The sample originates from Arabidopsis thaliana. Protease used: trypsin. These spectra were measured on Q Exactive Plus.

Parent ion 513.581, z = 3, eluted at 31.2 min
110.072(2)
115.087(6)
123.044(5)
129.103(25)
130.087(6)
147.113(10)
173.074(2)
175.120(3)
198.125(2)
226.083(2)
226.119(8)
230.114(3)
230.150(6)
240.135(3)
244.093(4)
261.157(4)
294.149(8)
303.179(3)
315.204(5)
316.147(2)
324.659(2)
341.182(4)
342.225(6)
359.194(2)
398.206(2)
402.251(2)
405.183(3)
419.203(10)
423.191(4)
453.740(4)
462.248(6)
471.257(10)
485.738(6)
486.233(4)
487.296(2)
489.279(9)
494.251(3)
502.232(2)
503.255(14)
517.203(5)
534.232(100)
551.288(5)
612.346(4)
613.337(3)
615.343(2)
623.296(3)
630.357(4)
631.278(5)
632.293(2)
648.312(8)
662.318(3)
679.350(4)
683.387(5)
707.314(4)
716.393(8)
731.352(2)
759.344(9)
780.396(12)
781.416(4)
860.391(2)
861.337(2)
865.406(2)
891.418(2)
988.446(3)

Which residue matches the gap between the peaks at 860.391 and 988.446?
It works out to 128.055, which fits glutamine (Q) (residue mass 128.059).

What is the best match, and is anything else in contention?
RFDDPQTQKEM(+15.99)K
Match confidence: confident

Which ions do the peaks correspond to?
129.103 y1-H2O | 130.087 y1-NH3 | 147.113 y1 | 198.125 int PQ-CO | 226.119 int PQ | 230.114 int QT | 230.150 y2-CH4SO | 294.149 y2 | 316.147 b5 2+ | 359.194 y3-CH4SO | 405.183 y3-H2O | 419.203 b3 | 423.191 y3 | 471.257 y8-CH4SO 2+ | 494.251 y8-H2O 2+ | 503.255 y8 2+ | 517.203 b4-NH3 | 534.232 b4 | 551.288 y4 | 615.343 y5-CH4SO | 623.296 b10 2+ | 631.278 b5 | 662.318 y5-NH3 | 679.350 y5 | 716.393 y6-CH4SO | 731.352 a6 | 759.344 b6 | 780.396 y6 | 860.391 b7 | 891.418 y7-NH3 | 988.446 b8